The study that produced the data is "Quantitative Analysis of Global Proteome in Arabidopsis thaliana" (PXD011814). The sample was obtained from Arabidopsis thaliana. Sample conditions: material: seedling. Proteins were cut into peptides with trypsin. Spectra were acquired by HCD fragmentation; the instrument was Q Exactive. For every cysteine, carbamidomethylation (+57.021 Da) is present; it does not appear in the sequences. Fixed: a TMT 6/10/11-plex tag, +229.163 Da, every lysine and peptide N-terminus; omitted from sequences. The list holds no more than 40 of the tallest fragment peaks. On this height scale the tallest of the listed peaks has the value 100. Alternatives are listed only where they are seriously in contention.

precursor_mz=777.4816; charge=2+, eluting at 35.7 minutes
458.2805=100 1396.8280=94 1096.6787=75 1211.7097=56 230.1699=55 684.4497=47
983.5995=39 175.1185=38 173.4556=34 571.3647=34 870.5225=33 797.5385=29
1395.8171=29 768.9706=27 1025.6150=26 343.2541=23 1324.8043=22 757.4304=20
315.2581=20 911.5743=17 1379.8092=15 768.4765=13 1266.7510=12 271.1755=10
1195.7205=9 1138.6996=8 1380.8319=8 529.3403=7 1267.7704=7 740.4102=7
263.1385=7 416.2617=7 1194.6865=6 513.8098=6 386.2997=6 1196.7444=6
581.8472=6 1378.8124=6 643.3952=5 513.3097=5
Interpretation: LDILINNLGAIR
Certainty: almost certain, 99%
Formula: C67[13C]4H125N18[15N]O19 | Precursor error: -1.1 ppm | Matched intensity: 74% | Bonds covered: 11 of 11 | Species: Arabidopsis thaliana | Measured neutral mass: 1552.949 Da | Residues whose order the peaks leave open: none
Annotated peaks: b2 at 458.2805, y10 at 1096.6787, y11 at 1211.7097, intact tag at 230.1699, b4 at 684.4497, y9 at 983.5995, y1 at 175.1185, b3 at 571.3647, y8 at 870.5225, b5 at 797.5385, precursor-NH3++ at 768.9706, b7 at 1025.6150, b1 at 343.2541, y7 at 757.4304, a1 at 315.2581, b6 at 911.5743, precursor-H2O++ at 768.4765, b10 at 1266.7510, y2-NH3 at 271.1755, b9 at 1195.7205, b8 at 1138.6996, y5 at 529.3403, y7-NH3 at 740.4102, y4 at 416.2617, y11-NH3 at 1194.6865, y6 at 643.3952